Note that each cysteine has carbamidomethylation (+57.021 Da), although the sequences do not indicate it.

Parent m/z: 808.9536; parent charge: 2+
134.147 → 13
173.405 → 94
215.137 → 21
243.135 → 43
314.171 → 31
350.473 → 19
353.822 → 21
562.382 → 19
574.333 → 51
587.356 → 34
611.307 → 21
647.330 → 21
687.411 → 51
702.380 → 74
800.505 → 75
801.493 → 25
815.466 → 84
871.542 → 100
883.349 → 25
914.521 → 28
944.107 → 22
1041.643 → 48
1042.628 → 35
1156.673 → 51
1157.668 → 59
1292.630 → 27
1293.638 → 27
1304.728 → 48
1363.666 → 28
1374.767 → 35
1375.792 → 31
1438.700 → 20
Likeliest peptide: IEAFDGLAILATNLR
Assignment confidence: confident, 99%
Mods: none
Chemical formula: C73H121N19O22
Error: -0.4 ppm
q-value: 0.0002
Protein: ATP-dependent zinc metalloprotease FtsH (ftsH2, A0A0D8FQF6)
Precursor neutral mass: 1615.893 Da
Residues whose order the peaks leave open: I1-E2, G6-L7, A11-R15
Peak annotations: 215.14: a2, 243.14: b2, 314.17: b3, 574.33: y5, 687.41: y6, 800.51: y7, 871.54: y8, 1041.64: y10, 1156.67: y11, 1157.67: y11 iso1, 1374.77: y13

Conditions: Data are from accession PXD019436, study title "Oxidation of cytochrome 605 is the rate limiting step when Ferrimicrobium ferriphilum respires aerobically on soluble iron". Source species: Ferrimicrobium acidiphilum DSM 19497. Conditions of this sample: strain: DSM 19497; material: cells. The proteins underwent trypsin digestion. MS instrument: Orbitrap Fusion | fragmentation: HCD.